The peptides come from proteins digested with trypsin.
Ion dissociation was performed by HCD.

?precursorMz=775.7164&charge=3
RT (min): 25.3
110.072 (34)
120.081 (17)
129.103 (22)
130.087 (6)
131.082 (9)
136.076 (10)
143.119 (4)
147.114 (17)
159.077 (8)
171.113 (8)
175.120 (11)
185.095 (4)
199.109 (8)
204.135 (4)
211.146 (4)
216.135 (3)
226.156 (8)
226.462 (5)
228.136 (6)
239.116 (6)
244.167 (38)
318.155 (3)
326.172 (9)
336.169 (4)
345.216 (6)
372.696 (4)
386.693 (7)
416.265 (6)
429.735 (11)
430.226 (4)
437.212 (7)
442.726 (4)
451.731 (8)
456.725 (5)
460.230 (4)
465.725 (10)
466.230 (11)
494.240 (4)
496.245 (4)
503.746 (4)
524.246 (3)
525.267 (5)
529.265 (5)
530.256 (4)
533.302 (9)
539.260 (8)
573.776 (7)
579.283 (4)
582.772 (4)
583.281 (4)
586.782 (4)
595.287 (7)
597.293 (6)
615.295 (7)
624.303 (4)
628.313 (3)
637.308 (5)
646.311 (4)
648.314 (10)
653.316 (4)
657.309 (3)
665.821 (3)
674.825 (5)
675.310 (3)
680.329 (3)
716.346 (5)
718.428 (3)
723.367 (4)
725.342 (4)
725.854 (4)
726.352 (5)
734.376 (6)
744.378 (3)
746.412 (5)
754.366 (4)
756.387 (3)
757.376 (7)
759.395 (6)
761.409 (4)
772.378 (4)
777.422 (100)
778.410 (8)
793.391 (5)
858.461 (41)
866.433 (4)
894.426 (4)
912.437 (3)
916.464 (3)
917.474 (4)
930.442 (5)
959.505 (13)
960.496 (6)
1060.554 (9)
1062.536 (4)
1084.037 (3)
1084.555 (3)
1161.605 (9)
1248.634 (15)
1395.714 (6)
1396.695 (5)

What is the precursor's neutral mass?
It is 2324.127 Da, since (m/z − 1.00728) × 3 gives that value.

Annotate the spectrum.
147.114 [y1 +K] | 244.167 [y2 +P] | 345.216 [y3 +T] | 533.302 [y5 +ST] | 648.314 [y6 +D] | 761.409 [y7 +L] | 858.461 [y8 +P] | 429.735 [y8++] | 959.505 [y9 +T] | 1060.554 [y10 +T] | 1161.605 [y11 +T] | 1248.634 [y12 +S] | 1395.714 [y13 +F] | 916.464 [y17++] | 1084.037 [y20++ +PTH] | 159.077 [b2 +AS] | 494.240 [b5 +PTH] | 595.287 [b6 +T] | 793.391 [b8 +PT] | 930.442 [b9 +H] | 465.725 [b9++] | 539.260 [b10++ +F] | 582.772 [b11++ +S] | 129.103 [y1-H2O] | 130.087 [y1-NH3] | 226.156 [y2-H2O] | 744.378 [y7-NH3] | 372.696 [y7-NH3++] | 912.437 [b9-H2O] | 456.725 [b9-H2O++] | 530.256 [b10-H2O++] | 573.776 [b11-H2O++] | 624.303 [b12-H2O++] | 674.825 [b13-H2O++] | 725.342 [b14-H2O++] | 131.082 [a2] | 228.136 [a3] | 171.113 [internal PT-CO] | 185.095 [internal SP] | 199.109 [internal PT] | 211.146 [internal PL] | 239.116 [internal TH] | 318.155 [internal PTH-H2O] | 326.172 [internal PLD] | 336.169 [internal PTH] | 110.072 [immonium H] | 120.081 [immonium F] | 466.230 [b9++ iso1]

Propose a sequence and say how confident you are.
ASPTHTPTHFSTTTPLDSTTPK
Reliability: confident